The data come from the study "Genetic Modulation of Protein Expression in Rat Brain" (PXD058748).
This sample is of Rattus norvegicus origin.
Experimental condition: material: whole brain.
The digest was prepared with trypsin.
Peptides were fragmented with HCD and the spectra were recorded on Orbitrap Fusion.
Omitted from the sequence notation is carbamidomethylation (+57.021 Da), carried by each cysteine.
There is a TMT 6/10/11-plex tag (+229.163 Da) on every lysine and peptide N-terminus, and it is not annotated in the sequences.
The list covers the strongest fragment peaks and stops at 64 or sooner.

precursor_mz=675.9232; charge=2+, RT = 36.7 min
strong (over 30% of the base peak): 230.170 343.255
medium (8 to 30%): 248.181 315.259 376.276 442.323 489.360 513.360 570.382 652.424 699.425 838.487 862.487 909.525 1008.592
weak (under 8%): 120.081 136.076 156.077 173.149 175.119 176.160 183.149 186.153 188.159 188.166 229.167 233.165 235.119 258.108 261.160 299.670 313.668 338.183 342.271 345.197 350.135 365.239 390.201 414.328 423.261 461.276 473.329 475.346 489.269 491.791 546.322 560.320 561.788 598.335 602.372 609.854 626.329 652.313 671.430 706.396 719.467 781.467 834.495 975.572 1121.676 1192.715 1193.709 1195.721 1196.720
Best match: LVAGEYLK
Probability correct: 0.99
Molecular formula: C58[13C]8H109N11[15N]2O16
Precursor error: -0.4 ppm
Explained intensity: 66%
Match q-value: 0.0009
Observed mass: 1349.832 Da
Labelled peaks:
mz,ion
376.276,y1
489.360,y2
652.424,y3
781.467,y4
838.487,y5
909.525,y6
1008.592,y7
343.255,b1
442.323,b2
513.360,b3
570.382,b4
699.425,b5
862.487,b6
975.572,b7
315.259,a1
414.328,a2
671.430,a5
834.495,a6
258.108,int(AGE)
350.135,int(GEY)
136.076,immonium Y
230.170,tag ion